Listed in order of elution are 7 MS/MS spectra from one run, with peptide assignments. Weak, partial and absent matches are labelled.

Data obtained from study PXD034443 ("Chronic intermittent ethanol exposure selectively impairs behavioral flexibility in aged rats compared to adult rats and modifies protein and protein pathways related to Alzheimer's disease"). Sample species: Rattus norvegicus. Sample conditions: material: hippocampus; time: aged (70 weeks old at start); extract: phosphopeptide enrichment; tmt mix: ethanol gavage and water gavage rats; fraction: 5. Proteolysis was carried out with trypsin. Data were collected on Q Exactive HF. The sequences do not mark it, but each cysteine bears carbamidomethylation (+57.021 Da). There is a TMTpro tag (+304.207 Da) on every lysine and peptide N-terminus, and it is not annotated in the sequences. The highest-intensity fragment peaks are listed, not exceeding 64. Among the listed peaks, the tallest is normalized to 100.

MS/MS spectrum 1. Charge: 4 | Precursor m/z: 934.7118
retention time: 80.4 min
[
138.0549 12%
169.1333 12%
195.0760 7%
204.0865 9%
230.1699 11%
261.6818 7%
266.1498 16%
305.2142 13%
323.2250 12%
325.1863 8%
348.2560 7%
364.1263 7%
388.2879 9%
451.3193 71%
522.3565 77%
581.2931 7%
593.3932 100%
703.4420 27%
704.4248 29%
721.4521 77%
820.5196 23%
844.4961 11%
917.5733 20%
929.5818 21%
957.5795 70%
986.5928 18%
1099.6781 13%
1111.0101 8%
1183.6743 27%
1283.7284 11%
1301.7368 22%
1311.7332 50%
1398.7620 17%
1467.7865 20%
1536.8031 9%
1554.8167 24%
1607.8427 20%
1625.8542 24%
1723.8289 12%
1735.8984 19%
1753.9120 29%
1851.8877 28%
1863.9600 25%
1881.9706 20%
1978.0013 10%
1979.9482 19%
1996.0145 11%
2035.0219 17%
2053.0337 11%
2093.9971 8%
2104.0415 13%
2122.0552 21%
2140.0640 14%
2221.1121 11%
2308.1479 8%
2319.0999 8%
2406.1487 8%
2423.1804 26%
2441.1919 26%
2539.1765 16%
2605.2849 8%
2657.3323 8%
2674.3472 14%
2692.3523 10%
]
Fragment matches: 451.3193 y1 +K, 522.3565 y2 +A, 261.6818 y2(2+), 593.3932 y3 +A, 721.4521 y4 +Q, 820.5196 y5 +V, 917.5733 y6 +P, 844.4961 b5, 957.5795 b6 +L, 1183.6743 b8 +PE, 1311.7332 b9 +Q, 1398.7620 b10 +S, 1723.8289 b13 +S[Phospho]SA, 1851.8877 b14 +Q, 1979.9482 b15 +Q, 2093.9971 b16 +N, 2539.1765 b21, 703.4420 y4-H2O, 704.4248 y4-NH3, 986.5928 y7-H3PO4, 1099.6781 y8-H3PO4, 1301.7368 y10-H3PO4, 1467.7865 b11-H3PO4, 1554.8167 b12-H3PO4, 1625.8542 b13-H3PO4, 1753.9120 b14-H3PO4, 1881.9706 b15-H3PO4, 1996.0145 b16-H3PO4, 2053.0337 b17-H3PO4, 2140.0640 b18-H3PO4, 1111.0101 b18-NH3(2+), 2319.0999 b19-H2O, 2406.1487 b20-H2O, 2441.1919 b21-H3PO4, 348.2560 a1, 929.5818 a6, 325.1863 int PVQ, 364.1263 int S[Phospho]PV, 305.2142 intact tag
Rank 1: ARPSQLPEQSS[Phospho]SAQQNGSVSDIS[Phospho]PVQAAK
How sure: 0.60
Runners-up: ARPSQLPEQSSS[Phospho]AQQNGSVSDIS[Phospho]PVQAAK (prob. 0.35); ARPSQLPEQS[Phospho]SSAQQNGSVSDIS[Phospho]PVQAAK (prob. 0.05)

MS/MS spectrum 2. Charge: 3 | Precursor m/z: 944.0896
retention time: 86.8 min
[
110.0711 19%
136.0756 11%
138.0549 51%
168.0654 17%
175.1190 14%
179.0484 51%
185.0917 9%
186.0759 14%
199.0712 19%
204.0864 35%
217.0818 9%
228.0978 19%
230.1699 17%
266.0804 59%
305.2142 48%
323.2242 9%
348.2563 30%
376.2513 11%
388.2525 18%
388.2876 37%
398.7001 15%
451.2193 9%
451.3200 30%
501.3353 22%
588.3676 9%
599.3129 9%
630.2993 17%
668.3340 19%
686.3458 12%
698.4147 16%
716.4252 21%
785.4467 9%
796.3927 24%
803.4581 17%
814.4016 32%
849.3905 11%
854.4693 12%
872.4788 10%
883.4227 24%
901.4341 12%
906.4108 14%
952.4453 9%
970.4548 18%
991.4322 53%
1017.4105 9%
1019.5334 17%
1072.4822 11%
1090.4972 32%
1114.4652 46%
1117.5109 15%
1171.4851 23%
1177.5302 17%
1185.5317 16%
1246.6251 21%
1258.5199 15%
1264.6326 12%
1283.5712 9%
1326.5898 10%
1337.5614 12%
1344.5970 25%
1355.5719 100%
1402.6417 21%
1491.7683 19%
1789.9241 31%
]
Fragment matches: 179.0484 y1 +C, 266.0804 y2 +S, 1017.4105 y9, 1114.4652 y10 +P, 1171.4851 y11 +G, 1258.5199 y12 +S, 1355.5719 y13 +P, 599.3129 b2 +T[Phospho]L, 686.3458 b3 +S, 814.4016 b4 +Q, 901.4341 b5 +S, 1117.5109 b7 +SE, 1337.5614 y13-H2O, 501.3353 b2-H3PO4, 588.3676 b3-H3PO4, 668.3340 b3-H2O, 716.4252 b4-H3PO4, 796.3927 b4-H2O, 803.4581 b5-H3PO4, 883.4227 b5-H2O, 970.4548 b6-H2O, 1019.5334 b7-H3PO4, 1264.6326 b10-H3PO4, 1344.5970 b10-H2O, 185.0917 int PS, 199.0712 int SE-H2O, 217.0818 int SE, 110.0711 imm(H), 305.2142 intact tag
Rank 1: T[Phospho]LSQSSESGTLPSGPPGHTMEVSC
How sure: 0.99
Runners-up: none in contention

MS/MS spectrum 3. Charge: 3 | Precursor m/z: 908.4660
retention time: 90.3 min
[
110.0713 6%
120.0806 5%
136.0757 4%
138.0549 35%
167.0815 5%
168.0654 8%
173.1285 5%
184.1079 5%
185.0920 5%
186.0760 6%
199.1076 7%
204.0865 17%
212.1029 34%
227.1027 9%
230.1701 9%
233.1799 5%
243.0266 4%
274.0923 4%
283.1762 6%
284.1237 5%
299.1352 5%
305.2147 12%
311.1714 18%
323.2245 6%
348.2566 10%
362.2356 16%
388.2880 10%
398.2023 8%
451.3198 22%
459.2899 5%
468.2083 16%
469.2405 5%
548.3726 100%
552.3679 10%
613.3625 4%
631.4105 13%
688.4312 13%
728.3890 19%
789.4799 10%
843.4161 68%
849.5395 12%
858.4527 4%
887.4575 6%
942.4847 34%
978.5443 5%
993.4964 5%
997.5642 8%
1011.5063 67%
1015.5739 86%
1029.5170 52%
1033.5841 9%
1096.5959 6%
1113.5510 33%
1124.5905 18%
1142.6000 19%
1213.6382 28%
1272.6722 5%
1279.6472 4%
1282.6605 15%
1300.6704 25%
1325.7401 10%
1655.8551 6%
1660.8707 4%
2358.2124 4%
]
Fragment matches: 451.3198 y1 +K, 548.3726 y2 +P, 887.4575 y5 +TGT[Phospho], 1113.5510 y7 +PE, 362.2356 b1 +G, 459.2899 b2 +P, 613.3625 b4 +PG, 728.3890 b5 +D, 843.4161 b6 +D, 942.4847 b7 +V, 1029.5170 b8 +S, 1142.6000 b9 +I, 1213.6382 b10 +A, 1300.6704 b11 +S, 631.4105 y3-H3PO4, 688.4312 y4-H3PO4, 789.4799 y5-H3PO4, 1015.5739 y7-H3PO4, 1325.7401 y10-H3PO4, 1011.5063 b8-H2O, 1124.5905 b9-H2O, 1282.6605 b11-H2O, 1272.6722 a11, 167.0815 int SP-H2O, 184.1079 int PN-CO, 185.0920 int SP, 199.1076 int PE-CO, 212.1029 int PN, 227.1027 int PE, 299.1352 int SPN, 311.1714 int PNV, 398.2023 int SPNV, 305.2147 intact tag
Rank 1: GPPGDDVSIASPNVPETGT[Phospho]PK
How sure: 0.99
Runners-up: none in contention

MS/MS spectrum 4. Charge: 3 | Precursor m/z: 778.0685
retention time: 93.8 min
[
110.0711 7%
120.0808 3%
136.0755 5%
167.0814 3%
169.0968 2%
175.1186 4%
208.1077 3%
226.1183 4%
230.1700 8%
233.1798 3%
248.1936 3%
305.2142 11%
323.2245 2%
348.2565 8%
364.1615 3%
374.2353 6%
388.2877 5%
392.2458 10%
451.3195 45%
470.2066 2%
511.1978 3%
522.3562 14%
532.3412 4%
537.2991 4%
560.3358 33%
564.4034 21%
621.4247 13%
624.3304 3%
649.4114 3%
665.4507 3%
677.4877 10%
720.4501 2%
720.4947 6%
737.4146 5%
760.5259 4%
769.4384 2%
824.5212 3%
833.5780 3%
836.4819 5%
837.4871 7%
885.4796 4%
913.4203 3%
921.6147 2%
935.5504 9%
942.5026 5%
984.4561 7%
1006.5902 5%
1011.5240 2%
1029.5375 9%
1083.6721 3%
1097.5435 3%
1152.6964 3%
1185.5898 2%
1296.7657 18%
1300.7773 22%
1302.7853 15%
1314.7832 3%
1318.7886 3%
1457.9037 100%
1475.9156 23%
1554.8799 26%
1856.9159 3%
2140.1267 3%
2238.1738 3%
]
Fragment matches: 451.3195 y1 +K, 564.4034 y2 +I, 677.4877 y3 +L, 824.5212 y4 +M[Oxidation], 392.2458 b1 +S, 560.3358 b3 +PA, 885.4796 b6 +PPM, 942.5026 b7 +G, 1029.5375 b8 +S, 760.5259 y4-CH4SO, 935.5504 y5-NH3, 1011.5240 b8-H2O, 1185.5898 b10-H3PO4, 532.3412 a3, 470.2066 int PPMGS, 305.2142 intact tag
Rank 1: SPAPPMGSSS[Phospho]PQM[Oxidation]LIK
How sure: 0.75
Runners-up: SPAPPMGSS[Phospho]SPQM[Oxidation]LIK (prob. 0.20)

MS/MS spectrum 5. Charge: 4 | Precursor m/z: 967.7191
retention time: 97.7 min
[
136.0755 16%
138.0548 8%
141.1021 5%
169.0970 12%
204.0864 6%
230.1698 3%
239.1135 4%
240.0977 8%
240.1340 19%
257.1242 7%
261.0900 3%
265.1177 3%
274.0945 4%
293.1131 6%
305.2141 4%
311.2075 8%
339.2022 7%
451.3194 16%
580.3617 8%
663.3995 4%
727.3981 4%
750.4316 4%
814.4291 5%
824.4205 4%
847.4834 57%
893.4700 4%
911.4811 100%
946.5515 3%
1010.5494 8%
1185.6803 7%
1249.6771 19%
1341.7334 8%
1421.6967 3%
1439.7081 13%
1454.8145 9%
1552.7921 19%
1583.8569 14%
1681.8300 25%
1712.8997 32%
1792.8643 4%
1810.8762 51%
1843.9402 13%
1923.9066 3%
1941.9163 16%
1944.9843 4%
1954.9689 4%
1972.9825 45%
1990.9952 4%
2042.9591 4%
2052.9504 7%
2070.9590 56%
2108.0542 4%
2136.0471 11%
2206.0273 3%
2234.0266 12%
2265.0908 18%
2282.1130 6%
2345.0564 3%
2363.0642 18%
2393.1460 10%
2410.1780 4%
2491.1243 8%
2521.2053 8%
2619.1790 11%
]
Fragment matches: 451.3194 y1 +K, 580.3617 y2 +E, 727.3981 y3 +M[Oxidation], 814.4291 y4 +S, 911.4811 y5 +P, 1010.5494 y6 +V, 1249.6771 y9 +PAA, 1439.7081 b7, 1552.7921 b8 +L, 1681.8300 b9 +E, 1810.8762 b10 +E, 1941.9163 b11 +M, 2070.9590 b12 +E, 2234.0266 b13 +Y, 2363.0642 b14 +E, 2491.1243 b15 +Q, 2619.1790 b16 +Q, 663.3995 y3-CH4SO, 750.4316 y4-CH4SO, 847.4834 y5-CH4SO, 893.4700 y5-H2O, 946.5515 y6-CH4SO, 1185.6803 y9-CH4SO, 1341.7334 b7-H3PO4, 1421.6967 b7-H2O, 1454.8145 b8-H3PO4, 1583.8569 b9-H3PO4, 1712.8997 b10-H3PO4, 1792.8643 b10-H2O, 1843.9402 b11-H3PO4, 1923.9066 b11-H2O, 1972.9825 b12-H3PO4, 2052.9504 b12-H2O, 2136.0471 b13-H3PO4, 2265.0908 b14-H3PO4, 2345.0564 b14-H2O, 2393.1460 b15-H3PO4, 2521.2053 b16-H3PO4, 2042.9591 a12, 2206.0273 a13, 141.1021 int PA-CO, 169.0970 int PA, 240.1340 int PAA, 257.1242 int QQ, 261.0900 int EM, 265.1177 int EY-CO, 293.1131 int EY, 339.2022 int PAAV, 136.0755 imm(Y), 305.2141 intact tag
Rank 1: SKSMT[Phospho]SELEEMEYEQQPAAVPSM[Oxidation]EK
How sure: 0.40
Runners-up: SKS[Phospho]MTSELEEMEYEQQPAAVPSM[Oxidation]EK (prob. 0.35); SKSMTS[Phospho]ELEEMEYEQQPAAVPSM[Oxidation]EK (prob. 0.20)

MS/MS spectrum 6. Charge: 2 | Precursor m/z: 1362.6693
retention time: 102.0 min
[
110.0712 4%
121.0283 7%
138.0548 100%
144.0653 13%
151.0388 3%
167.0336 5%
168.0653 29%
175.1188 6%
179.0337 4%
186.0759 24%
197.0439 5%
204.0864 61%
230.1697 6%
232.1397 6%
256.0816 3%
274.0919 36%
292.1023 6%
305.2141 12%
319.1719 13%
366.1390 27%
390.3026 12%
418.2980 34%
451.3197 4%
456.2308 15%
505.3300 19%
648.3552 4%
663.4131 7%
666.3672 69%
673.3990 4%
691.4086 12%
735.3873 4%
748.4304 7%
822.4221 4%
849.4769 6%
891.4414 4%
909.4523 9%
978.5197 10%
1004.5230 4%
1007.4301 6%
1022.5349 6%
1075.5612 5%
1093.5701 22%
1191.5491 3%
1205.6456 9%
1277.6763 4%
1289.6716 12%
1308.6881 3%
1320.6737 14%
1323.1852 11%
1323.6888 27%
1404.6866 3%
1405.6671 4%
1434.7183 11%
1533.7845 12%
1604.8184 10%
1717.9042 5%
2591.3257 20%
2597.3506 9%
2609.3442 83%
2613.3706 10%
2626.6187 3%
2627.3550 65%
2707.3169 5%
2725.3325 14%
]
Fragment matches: 175.1188 y1 +R, 232.1397 y2 +G, 319.1719 y3 +S, 456.2308 y4 +H, 666.3672 y6 +PI, 1007.4301 y9 +SSS[Phospho], 1191.5491 y11 +AL, 418.2980 b1 +L, 505.3300 b2 +S, 691.4086 b3 +W, 748.4304 b4 +G, 849.4769 b5 +T, 978.5197 b6 +E, 1205.6456 b8 +NL, 1320.6737 b9 +D, 1434.7183 b10 +N, 1533.7845 b11 +V, 1604.8184 b12 +A, 1717.9042 b13 +L, 648.3552 y6-H2O, 735.3873 y7-H3PO4, 822.4221 y8-H3PO4, 909.4523 y9-H3PO4, 1022.5349 y10-H3PO4, 1093.5701 y11-H3PO4, 673.3990 b3-H2O, 390.3026 a1, 663.4131 a3, 110.0712 imm(H), 305.2141 intact tag
Rank 1: LSWGTENLDNVALSSS[Phospho]PIHSGR
How sure: 0.98
Runners-up: none in contention

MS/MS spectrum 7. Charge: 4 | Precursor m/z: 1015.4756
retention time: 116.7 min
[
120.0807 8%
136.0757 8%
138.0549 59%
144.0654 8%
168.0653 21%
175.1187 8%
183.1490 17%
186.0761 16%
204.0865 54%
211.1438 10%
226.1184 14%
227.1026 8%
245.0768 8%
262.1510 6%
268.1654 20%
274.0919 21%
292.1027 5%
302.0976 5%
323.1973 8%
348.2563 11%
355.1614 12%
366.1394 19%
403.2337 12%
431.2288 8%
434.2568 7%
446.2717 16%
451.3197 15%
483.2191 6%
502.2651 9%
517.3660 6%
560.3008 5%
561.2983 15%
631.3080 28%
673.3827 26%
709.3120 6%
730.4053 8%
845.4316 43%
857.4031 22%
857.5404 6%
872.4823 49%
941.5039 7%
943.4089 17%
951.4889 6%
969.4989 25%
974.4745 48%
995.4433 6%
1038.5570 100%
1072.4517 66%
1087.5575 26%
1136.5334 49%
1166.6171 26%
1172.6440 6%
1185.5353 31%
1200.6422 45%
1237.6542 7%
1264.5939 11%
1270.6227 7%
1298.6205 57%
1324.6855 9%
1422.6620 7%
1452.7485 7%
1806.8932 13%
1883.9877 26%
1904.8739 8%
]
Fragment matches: 175.1187 y1 +R, 262.1510 y2 +S, 446.2717 y4 +LA, 561.2983 y5 +D, 872.4823 y8 +PTL, 1136.5334 y10 +PS[Phospho], 1264.5939 y12 +GA, 1422.6620 y14 +SA, 1904.8739 y19, 434.2568 b1 +E, 943.4089 b6, 1072.4517 b7 +E, 1185.5353 b8 +L, 1298.6205 b9 +L, 941.5039 y9-H3PO4, 1038.5570 y10-H3PO4, 1166.6171 y12-H3PO4, 1237.6542 y13-H3PO4, 1324.6855 y14-H3PO4, 1452.7485 y16-H3PO4, 1806.8932 y19-H3PO4, 560.3008 b3-H3PO4, 673.3827 b4-H3PO4, 730.4053 b5-H3PO4, 845.4316 b6-H3PO4, 974.4745 b7-H3PO4, 1087.5575 b8-H3PO4, 1200.6422 b9-H3PO4, 1270.6227 a9, 183.1490 int LP-CO, 211.1438 int LP, 226.1184 int PQ, 227.1026 int EP, 245.0768 int DE, 268.1654 int PLG, 302.0976 int GDE, 355.1614 int EPQ, 431.2288 int PLGY, 483.2191 int PQEGA, 502.2651 int PLGYA, 631.3080 int PLGYAE, 136.0757 imm(Y)
Rank 1: EGS[Phospho]LGDELLPLGYAEPEPQEGASAGAPS[Phospho]PTLDLASR
How sure: 0.99
Runners-up: none in contention